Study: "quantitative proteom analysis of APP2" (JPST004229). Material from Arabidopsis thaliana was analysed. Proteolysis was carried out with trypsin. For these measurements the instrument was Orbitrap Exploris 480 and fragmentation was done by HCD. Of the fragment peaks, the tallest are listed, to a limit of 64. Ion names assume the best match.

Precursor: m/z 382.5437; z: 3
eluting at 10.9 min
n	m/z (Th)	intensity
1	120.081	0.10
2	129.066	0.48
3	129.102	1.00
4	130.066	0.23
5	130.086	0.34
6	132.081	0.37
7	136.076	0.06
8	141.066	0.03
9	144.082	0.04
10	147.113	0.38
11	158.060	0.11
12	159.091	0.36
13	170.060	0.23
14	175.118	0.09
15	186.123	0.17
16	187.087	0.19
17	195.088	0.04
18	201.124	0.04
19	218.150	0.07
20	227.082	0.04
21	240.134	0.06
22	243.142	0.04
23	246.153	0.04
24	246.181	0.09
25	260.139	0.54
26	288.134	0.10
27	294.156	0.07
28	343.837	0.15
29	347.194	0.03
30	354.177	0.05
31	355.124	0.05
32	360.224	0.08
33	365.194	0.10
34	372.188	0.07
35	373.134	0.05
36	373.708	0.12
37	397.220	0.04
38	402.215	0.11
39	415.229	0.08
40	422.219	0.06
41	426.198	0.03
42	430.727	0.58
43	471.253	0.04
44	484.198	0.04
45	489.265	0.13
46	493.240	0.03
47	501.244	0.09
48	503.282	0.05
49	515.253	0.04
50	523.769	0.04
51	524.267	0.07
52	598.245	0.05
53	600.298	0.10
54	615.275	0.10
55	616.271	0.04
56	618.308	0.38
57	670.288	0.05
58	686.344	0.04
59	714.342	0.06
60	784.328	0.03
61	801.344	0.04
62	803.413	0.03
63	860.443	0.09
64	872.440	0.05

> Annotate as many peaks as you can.
mz,ion
147.113,y(1) +K
218.150,y(2) +A
347.194,y(3) +E
503.282,y(5) +GV
186.123,b(2) +KG
415.229,b(5) +AAS
129.102,y(1)-H2O
130.086,y(1)-NH3
201.124,y(2)-NH3
243.142,y(5)-H2O++
872.440,y(9)-NH3
240.134,b(3)-NH3
120.081,b(3)-H2O++
397.220,b(5)-H2O

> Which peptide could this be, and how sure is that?
KGAASVEGVEAK, probability 0.99

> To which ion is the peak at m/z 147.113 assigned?
Peak m/z 147.113 -> y(1): the last residue (K), charge 1+.